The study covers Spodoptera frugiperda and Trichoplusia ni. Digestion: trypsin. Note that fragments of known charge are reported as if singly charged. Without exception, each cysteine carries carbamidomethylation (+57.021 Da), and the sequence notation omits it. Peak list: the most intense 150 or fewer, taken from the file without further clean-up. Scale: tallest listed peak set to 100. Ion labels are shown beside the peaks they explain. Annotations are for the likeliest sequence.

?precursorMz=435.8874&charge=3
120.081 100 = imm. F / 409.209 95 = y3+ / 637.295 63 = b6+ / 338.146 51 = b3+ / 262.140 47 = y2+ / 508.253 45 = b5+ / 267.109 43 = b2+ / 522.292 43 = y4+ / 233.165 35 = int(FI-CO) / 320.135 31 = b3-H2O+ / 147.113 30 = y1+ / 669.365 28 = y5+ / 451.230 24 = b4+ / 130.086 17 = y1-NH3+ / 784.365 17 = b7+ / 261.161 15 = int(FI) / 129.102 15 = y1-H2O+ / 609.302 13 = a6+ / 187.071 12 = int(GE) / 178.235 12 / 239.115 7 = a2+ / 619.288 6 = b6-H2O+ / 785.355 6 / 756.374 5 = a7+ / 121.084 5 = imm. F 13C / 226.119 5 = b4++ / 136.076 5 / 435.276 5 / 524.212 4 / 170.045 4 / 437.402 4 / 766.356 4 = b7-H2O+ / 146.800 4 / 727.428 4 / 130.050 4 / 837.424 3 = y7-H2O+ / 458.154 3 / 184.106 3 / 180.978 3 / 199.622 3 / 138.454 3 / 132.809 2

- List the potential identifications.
  HEALGEFIFDK [99%]

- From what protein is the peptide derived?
  Ferritin heavy chain (Fer1HCH, A0A7E5WTY7, Trichoplusia ni), residues 194 to 204.

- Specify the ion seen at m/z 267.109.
  m/z 267.109 corresponds to b2+, i.e. the first 2 residues (HE), charge 1+.